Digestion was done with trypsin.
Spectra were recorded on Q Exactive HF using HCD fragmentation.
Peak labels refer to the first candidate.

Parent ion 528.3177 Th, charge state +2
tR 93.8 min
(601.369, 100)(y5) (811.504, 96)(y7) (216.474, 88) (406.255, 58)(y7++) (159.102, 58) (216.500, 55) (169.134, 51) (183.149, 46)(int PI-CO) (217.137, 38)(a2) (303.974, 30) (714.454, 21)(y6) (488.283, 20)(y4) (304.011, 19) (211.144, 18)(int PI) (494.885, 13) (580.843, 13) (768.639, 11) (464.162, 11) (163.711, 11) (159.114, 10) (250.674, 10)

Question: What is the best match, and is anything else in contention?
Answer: LMPILEAIR [99%]

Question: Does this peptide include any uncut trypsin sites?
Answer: Zero missed sites.

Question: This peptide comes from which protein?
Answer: Apolipoprotein A-Ib (apoa1b, A0A0R4IKF0), residues 179 to 187.

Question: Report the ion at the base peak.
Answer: The annotation at m/z 601.369 is y5, which stands for the last 5 residues (LEAIR), charge 1+.

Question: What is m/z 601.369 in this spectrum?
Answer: Peak m/z 601.369 -> y5: the last 5 residues (LEAIR), charge 1+.